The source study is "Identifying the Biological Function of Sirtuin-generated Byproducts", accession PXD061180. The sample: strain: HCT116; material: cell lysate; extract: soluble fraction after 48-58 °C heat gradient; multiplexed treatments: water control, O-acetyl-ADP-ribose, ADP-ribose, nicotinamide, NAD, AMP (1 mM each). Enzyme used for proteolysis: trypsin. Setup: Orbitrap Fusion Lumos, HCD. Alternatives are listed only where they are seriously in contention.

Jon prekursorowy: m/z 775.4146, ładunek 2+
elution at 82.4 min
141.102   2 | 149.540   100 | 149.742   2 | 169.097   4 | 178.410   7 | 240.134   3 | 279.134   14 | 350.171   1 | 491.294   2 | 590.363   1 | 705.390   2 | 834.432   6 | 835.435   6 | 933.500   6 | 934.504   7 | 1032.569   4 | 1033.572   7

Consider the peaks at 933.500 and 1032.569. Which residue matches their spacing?
Spacing 99.069 -> valine (V), residue mass 99.068.

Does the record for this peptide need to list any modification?
Yes. The peptide carries the following: a TMTpro tag on the N-terminus.

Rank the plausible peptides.
[+304.2071]-WVDEVVPAAPY 99%

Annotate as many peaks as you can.
y2 = 279.134; y3 = 350.171; b1 = 491.294; b2 = 590.363; b3 = 705.390; b4 = 834.432; b5 = 933.500; b6 = 1032.569; internal PAA = 240.134; b4 isotope = 835.435

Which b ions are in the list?
b1, b2, b3, b4, b5 and b6.